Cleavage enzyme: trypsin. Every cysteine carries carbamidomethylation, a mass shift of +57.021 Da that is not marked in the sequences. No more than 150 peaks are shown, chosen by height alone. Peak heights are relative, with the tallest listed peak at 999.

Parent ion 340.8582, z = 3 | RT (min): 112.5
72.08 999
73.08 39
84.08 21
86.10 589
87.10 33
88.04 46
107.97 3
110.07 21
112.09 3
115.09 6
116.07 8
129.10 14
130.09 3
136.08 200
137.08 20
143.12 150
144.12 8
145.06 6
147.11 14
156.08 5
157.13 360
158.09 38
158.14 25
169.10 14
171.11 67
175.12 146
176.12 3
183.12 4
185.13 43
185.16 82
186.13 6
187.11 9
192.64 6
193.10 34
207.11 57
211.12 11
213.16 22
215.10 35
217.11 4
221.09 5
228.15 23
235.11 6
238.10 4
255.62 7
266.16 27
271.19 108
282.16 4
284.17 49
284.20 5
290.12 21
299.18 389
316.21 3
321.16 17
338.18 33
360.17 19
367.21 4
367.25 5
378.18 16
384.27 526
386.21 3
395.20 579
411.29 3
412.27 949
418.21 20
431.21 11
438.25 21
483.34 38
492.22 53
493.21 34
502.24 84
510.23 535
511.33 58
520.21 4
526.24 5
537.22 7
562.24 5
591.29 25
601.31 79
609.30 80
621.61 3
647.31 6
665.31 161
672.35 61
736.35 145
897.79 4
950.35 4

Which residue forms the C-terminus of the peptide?
Arginine [R].

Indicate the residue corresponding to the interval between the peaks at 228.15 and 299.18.
The separation is 71.03, consistent with alanine (A) at residue mass 71.04.

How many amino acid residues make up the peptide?
9 amino acid residues.

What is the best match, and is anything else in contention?
RAAIVDGYR
P(correct): 99%

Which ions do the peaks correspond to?
* 72.08 = Imm-V
* 73.08 = Imm-V isotope
* 86.10 = Imm-L/I
* 87.10 = Imm-L/I isotope
* 88.04 = Imm-D
* 112.09 = Imm-R-NH3
* 136.08 = Imm-Y
* 137.08 = Imm-Y isotope
* 158.09 = y1-NH3
* 175.12 = y1
* 176.12 = y1 isotope
* 185.16 = int(IV-CO)
* 187.11 = int(VD-CO)
* 193.10 = int(GY-CO)
* 211.12 = b2-NH3
* 213.16 = int(IV)
* 215.10 = int(VD)
* 221.09 = int(GY)
* 228.15 = b2
* 255.62 = y4(2+)
* 271.19 = a3
* 282.16 = b3-NH3
* 299.18 = b3
* 321.16 = y2-NH3
* 338.18 = y2
* 378.18 = y3-NH3
* 384.27 = a4
* 395.20 = y3
* 412.27 = b4
* 483.34 = a5
* 492.22 = y4-H2O
* 493.21 = y4-NH3
* 510.23 = y4
* 511.33 = b5
* 591.29 = y5-H2O
* 609.30 = y5
Likely co-fragmented peptide: ALVAYAM(+15.99)HK (3+, m/z 340.52): y1 147.11, b2 185.13, y2 284.17, b3 284.20, y3 431.21, y4 502.24, y5 665.31, y6 736.35